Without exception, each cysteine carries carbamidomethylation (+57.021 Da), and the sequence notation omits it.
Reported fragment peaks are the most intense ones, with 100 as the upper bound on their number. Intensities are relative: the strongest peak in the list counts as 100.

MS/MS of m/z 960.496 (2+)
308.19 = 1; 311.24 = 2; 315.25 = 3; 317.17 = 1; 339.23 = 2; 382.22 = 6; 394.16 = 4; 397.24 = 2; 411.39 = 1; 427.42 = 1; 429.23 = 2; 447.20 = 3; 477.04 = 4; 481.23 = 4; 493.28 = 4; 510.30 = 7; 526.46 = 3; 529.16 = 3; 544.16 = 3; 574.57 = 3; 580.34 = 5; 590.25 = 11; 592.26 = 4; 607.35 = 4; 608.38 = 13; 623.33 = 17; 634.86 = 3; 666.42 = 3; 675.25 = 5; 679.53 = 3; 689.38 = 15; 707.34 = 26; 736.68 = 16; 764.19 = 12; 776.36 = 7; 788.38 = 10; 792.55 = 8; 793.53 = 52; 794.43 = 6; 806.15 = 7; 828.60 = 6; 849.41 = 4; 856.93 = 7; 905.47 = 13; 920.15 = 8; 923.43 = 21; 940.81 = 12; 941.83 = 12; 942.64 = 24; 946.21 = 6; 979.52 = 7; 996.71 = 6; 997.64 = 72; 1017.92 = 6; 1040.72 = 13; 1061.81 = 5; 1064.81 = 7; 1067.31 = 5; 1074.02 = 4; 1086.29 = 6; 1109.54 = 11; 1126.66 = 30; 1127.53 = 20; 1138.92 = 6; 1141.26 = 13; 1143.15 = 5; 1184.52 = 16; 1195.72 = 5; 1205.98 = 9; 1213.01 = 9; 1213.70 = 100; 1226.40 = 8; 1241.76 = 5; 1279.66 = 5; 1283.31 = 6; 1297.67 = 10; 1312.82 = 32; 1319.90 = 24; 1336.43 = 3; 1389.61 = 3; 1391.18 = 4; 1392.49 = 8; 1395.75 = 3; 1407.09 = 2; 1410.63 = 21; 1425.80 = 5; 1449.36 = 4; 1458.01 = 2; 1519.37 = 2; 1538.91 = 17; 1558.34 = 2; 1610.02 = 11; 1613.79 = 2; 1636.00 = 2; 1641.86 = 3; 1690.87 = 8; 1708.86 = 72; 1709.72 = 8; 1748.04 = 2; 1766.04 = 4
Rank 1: DYDTLVSEGFGLLQAVGK(+8)
How sure: 50%
Alternative assignments: DYDTIVSEGFGLLQAVGK(+8) (confidence 50%)
The I/L forms fit the peaks equally well.
Peak identities for the leading candidate: 311.24 (y3) | 382.22 (y4) | 394.16 (b3) | 493.28 (y5-NH3) | 510.30 (y5) | 580.34 (a5) | 590.25 (b5-H2O) | 607.35 (y12++) | 608.38 (b5) | 623.33 (y6) | 689.38 (b6-H2O) | 707.34 (b6) | 736.68 (y7) | 764.19 (y15++) | 776.36 (b7-H2O) | 793.53 (y8) | 794.43 (b7) | 905.47 (b8-H2O) | 923.43 (b8) | 997.64 (y10) | 1109.54 (b10-H2O) | 1126.66 (y11) | 1127.53 (b10) | 1184.52 (b11) | 1195.72 (y12-H2O) | 1213.70 (y12) | 1279.66 (b12-H2O) | 1297.67 (b12) | 1312.82 (y13) | 1410.63 (b13) | 1425.80 (y14) | 1538.91 (b14) | 1641.86 (y16) | 1690.87 (b16-H2O) | 1708.86 (b16) | 1709.72 (b16 isotope) | 1766.04 (b17)

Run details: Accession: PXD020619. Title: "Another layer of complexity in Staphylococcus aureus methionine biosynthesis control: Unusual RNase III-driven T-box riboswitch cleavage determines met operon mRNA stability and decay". Sample: Staphylococcus aureus subsp. aureus str. Newman. Digested with trypsin. Fragments were measured at unit resolution, so match them within 0.5 m/z.